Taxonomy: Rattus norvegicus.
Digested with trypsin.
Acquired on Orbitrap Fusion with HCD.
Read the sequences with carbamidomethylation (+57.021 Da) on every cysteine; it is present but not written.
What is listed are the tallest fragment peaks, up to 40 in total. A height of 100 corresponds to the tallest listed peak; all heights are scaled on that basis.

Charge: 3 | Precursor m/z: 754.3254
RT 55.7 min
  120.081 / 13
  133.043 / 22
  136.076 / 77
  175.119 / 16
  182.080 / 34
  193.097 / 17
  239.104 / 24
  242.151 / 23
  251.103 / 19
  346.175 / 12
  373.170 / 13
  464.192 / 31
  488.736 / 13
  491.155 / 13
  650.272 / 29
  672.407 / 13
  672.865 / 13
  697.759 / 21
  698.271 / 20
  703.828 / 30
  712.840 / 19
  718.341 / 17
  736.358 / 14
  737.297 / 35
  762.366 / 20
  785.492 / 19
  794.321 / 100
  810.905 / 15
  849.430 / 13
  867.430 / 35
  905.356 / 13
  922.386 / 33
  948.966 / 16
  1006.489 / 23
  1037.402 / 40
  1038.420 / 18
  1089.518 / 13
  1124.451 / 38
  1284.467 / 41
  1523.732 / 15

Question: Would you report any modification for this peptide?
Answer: No, there is none to report.

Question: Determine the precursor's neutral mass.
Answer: 2259.954 Da, obtained as 3 × (m/z − 1.00728).

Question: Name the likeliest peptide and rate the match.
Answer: YSISEGVIQCSDQGSWCER
Confidence in the match: very strong, 99%

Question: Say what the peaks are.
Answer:
- 175.12: y1+
- 464.19: y3+
- 650.27: y4+
- 737.30: y5+
- 794.32: y6+
- 922.39: y7+
- 1037.40: y8+
- 1124.45: y9+
- 1284.47: y10+
- 251.10: b2+
- 736.36: b7+
- 849.43: b8+
- 905.36: y7-NH3+
- 697.76: y11-H2O++
- 346.18: b3-H2O+
- 718.34: b7-H2O+
- 242.15: int(IQ)
- 373.17: int(SEGV)
- 491.16: int(QCSD)
- 133.04: imm. C(cam)
- 136.08: imm. Y

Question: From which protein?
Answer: Phospholipase A2 (Pla2g2d, Q5BK35), residues 87 to 105.

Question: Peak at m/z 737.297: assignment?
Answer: The m/z 737.297 peak is y5+, meaning the last 5 residues (SWCER), charge 1+.